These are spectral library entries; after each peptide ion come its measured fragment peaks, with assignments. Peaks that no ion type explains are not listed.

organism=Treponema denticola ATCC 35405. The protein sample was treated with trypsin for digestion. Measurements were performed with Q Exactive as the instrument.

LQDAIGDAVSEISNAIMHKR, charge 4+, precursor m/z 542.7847
158.092 974 y1-NH3
175.119 705 y1
242.150 340 b2
244.091 333 internal GDA
273.119 327 internal SNA
299.171 693 internal NAI
300.155 288 internal DAI
303.213 279 y2
357.178 608 b3
428.215 566 b4
440.273 421 y3
478.756 474 y8++
535.303 374 y9++
571.314 968 y4
643.338 480 y11++
684.397 548 y5
713.348 296 b7
755.436 500 y6
869.473 514 y7
939.481 267 y8-NH3
956.508 999 y8
1069.581 324 y9
Estimated confidence: firm

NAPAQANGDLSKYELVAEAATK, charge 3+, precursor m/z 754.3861
129.102 750 y1-H2O
130.086 145 y1-NH3
136.076 380 immonium Y
141.102 435 internal AP-CO
147.113 264 y1
158.093 999 a2
169.097 368 internal AP
172.072 59 internal NG
173.092 46 internal AT
173.128 55 internal LS-CO
183.077 64 internal AE-H2O
186.087 301 b2
200.103 165 internal AQ
201.087 107 internal AE
201.123 58 internal LS
216.134 173 internal SK
230.150 102 y2-H2O
248.161 379 y2
265.118 47 internal YE-CO
272.124 110 internal AEA
283.140 130 b3
287.099 77 internal NGD
293.113 118 internal YE
297.155 531 internal PAQ
319.198 229 y3
337.150 49 b4-NH3
343.162 55 internal AEAA
358.135 60 internal ANGD
368.193 163 internal APAQ
390.235 346 y4
406.198 87 internal YEL
465.208 66 b5-NH3
482.236 66 b5
501.267 46 y5-H2O
519.279 160 y5
590.315 417 y6
689.383 261 y7
802.468 242 y8
854.939 77 y16++
890.464 109 y17++
931.510 220 y9
945.977 90 y18-NH3++
954.491 46 y18++
990.007 83 y19++
1038.540 50 y20++
1094.571 263 y10
1222.673 68 y11
1309.700 102 y12
Estimated confidence: firm

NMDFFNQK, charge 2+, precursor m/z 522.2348
120.081 999 immonium F
129.102 917 y1-H2O
130.086 296 y1-NH3
147.113 387 y1
218.096 499 a2
229.064 312 b2-NH3
246.091 207 b2
257.160 203 y2-H2O
258.145 536 y2-NH3
275.170 147 y2
361.117 90 b3
372.187 261 y3-NH3
389.215 409 y3
410.172 97 internal DFF
519.256 86 y4-NH3
536.282 291 y4
683.351 237 y5
798.380 218 y6
Estimated confidence: firm

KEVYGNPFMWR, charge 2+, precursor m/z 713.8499
120.081 121 immonium F
136.076 435 immonium Y
158.092 81 y1-NH3
159.092 80 immonium W
175.119 466 y1
201.123 127 internal EV-CO
212.103 51 internal NP
217.133 89 internal PF-CO
229.118 80 internal EV
235.144 108 internal VY-CO
240.134 545 b2-H2O
241.118 187 b2-NH3
245.129 193 internal PF
258.145 247 b2
263.139 56 internal VY
318.126 61 internal MW
329.218 84 a3
335.135 93 internal YGN
339.203 224 b3-H2O
340.185 151 b3-NH3
344.171 156 y2-NH3
357.213 181 b3
361.198 157 y2
376.167 145 internal PFM
475.208 94 y3-NH3
639.305 55 y4
719.332 199 y5-NH3
736.360 680 y5
833.371 87 y6-NH3
850.403 168 y6
907.424 770 y7
1070.487 999 y8
1169.555 839 y9
1280.594 74 y10-H2O
1298.599 546 y10
Estimated confidence: firm